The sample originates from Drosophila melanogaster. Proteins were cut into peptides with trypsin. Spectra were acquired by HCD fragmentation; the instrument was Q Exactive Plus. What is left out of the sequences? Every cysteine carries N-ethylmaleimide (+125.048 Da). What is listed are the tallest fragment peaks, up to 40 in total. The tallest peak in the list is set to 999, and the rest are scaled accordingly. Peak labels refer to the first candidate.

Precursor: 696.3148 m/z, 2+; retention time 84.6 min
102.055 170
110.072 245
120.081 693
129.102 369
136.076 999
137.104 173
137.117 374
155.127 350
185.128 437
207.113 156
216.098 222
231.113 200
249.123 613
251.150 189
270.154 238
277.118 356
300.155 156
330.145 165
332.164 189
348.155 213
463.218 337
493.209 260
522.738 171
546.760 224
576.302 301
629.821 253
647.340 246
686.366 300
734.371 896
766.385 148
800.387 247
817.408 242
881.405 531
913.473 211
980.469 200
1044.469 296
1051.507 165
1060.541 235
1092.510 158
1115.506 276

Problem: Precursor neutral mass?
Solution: Mass (neutral) 1390.615 Da, computed as (m/z − 1.00728) × 2.

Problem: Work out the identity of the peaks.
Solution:
m/z 102.06: a1+
m/z 120.08: imm. F
m/z 136.08: imm. Y
m/z 185.13: y1+
m/z 249.12: a2+
m/z 277.12: b2+
m/z 300.16: y2+
m/z 330.15: b3-H2O+
m/z 348.16: b3+
m/z 463.22: y3+
m/z 493.21: b4-H2O+
m/z 522.74: y8++
m/z 576.30: y4+
m/z 647.34: y5+
m/z 734.37: y6+
m/z 817.41: y7-CH4SO+
m/z 881.41: y7+
m/z 980.47: y8-CH4SO+
m/z 1044.47: y8+
m/z 1051.51: y9-CH4SO+
m/z 1115.51: y9+

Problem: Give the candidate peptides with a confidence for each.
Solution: EFAYM(+15.99)SALYDR(+10.01) 0.99

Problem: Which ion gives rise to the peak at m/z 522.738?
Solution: At m/z 522.738: y8++, corresponding to the last 8 residues (YMSALYDR), charge 2+.

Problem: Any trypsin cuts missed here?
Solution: Zero.

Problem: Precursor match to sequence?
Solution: By calculation the m/z is 696.3124, which means an error of +3.4 ppm.